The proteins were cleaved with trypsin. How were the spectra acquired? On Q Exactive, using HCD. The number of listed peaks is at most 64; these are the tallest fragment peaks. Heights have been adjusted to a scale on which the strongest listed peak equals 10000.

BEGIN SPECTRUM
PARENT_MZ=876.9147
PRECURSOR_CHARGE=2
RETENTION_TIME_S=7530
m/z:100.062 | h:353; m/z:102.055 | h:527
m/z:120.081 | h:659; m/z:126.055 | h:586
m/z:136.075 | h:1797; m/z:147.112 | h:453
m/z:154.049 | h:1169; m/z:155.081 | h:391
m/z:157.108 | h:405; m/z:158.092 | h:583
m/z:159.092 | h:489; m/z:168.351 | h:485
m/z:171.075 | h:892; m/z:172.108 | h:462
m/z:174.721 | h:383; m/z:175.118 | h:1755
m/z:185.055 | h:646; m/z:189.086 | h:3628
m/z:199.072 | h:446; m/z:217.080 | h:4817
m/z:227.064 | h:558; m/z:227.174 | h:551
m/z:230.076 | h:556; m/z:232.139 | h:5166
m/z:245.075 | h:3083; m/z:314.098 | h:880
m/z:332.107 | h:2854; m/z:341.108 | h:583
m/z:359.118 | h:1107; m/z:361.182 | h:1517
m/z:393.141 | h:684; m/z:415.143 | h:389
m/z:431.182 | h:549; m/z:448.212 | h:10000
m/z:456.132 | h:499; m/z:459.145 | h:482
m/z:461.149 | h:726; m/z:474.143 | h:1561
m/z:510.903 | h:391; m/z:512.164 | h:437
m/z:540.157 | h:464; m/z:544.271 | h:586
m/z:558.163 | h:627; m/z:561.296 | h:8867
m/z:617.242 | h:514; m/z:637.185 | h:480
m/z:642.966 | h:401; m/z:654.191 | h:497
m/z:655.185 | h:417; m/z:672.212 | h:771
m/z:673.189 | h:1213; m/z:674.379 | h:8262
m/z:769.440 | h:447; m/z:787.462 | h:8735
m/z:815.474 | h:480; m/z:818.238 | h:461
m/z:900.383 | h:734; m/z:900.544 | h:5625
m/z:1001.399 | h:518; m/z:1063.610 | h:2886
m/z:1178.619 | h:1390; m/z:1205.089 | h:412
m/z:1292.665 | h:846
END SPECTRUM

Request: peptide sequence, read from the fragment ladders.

The neutral mass calculated from the precursor m/z 876.9147 and charge 2+ is 1751.815 Da.

y series read C-terminus first; origin at water plus a proton (19.018):
y1 175.118: +156.100 = R
y2 232.139: +57.021 = G
y3 361.182: +129.043 = E
y4 448.212: +87.030 = S
y5 561.296: +113.084 = L/I
y6 674.379: +113.083 = L/I
y7 787.462: +113.083 = L/I
y8 900.544: +113.082 = L/I
y9 1063.610: +163.066 = Y
y11 1292.665: +229.055 = perhaps D + N (order unknown)
What is left from the last y ion to MH+: 460.16 = a stretch that the mass alone does not identify

b series, read from the N-terminus, starting from a proton (1.007):
b2 217.080: +216.073 = perhaps D + T, or E + S (order unknown)
b3 332.107: +115.027 = D
b4 461.149: +129.042 = E

Together the steps give [216.073]DE[229.055]YLLLLSEGR, with each open stretch written as its mass. L stands for leucine or isoleucine, which have the same mass.

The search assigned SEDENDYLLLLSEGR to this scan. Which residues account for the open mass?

216.073 Da is SE, whose residues add up to 216.075.
229.055 Da is ND, whose residues add up to 229.070.
Peptide mass: 1751.821 Da (calculated).

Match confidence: confident
Fragment annotation: 102.055 E immonium; 136.075 Y immonium; 157.108 y1-H2O; 158.092 y1-NH3; 175.118 y1; 189.086 a2; 199.072 b2-H2O; 217.080 b2; 227.064 internal ED-H2O; 227.174 internal LL; 230.076 internal ND; 232.139 y2; 245.075 internal ED; 314.098 b3-H2O; 332.107 b3; 341.108 internal DEN-H2O; 359.118 internal DEN; 361.182 y3; 393.141 internal NDY; 431.182 y4-NH3; 448.212 y4; 461.149 b4; 474.143 internal DEND; 544.271 y5-NH3; 558.163 b5-NH3; 561.296 y5; 672.212 b6-H2O; 673.189 b6-NH3; 674.379 y6; 787.462 y7; 900.544 y8; 1063.610 y9; 1292.665 y11